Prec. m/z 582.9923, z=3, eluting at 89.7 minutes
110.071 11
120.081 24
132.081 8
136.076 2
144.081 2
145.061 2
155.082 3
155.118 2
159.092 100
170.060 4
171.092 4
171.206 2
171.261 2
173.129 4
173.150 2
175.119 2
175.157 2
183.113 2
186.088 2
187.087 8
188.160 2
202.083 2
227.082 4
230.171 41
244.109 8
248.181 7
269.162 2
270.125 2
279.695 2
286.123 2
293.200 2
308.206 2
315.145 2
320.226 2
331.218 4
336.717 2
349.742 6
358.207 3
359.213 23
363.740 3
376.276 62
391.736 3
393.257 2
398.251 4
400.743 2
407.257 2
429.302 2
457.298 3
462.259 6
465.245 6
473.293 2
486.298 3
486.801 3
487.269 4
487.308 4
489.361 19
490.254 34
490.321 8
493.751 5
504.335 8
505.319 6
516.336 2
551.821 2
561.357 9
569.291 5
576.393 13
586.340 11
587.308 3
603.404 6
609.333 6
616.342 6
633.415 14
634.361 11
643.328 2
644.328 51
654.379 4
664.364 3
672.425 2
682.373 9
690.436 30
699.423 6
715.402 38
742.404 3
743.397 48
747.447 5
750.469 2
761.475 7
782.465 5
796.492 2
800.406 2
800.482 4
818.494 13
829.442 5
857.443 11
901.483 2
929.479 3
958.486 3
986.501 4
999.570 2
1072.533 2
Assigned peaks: y1 +K(tmt) 376.276 | y2 +L 489.361 | y3 +S 576.393 | y4 +G 633.415 | y5 +G 690.436 | y6 +A 761.475 | y7 +G 818.494 | b1 +(tmt)-E 359.213 | b2 +M 490.254 | b3 +P 587.308 | b4 +G 644.328 | b5 +V 743.397 | b6 +W 929.479 | b7 +G 986.501 | y3-H2O++ 279.695 | y4-H2O++ 308.206 | y5-H2O 672.425 | y5-H2O++ 336.717 | y7-H2O 800.482 | y7-H2O++ 400.743 | b3-H2O 569.291 | a1 331.218 | a2 462.259 | a5 715.402 | a6 901.483 | int GS 145.061 | int PG 155.082 | int GAG 186.088 | int GGS 202.083 | int WG 244.109 | int MPG 286.123 | int WGA 315.145 | imm W 159.092 | tag ion 230.171
Peptide matches:
- (tmt)-EMPGVWGAGGSLK(tmt), near certain
Molecular formula: C73[13C]8H129N17[15N]2O21S
Monoisotopic mass: 1745.9540 Da
Error: +0.6 ppm
Cleavages seen: 12 of 12
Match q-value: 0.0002
Organism: Homo sapiens
Order not shown by the fragments: none

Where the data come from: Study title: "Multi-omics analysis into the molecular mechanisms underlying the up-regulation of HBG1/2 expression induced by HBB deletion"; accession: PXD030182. Source species: Homo sapiens. Conditions of this sample: strain: HUDEP2; material: cells; mixed conditions: wild type and HBB knockout. Digestion enzyme: trypsin. Setup: LTQ Orbitrap, HCD.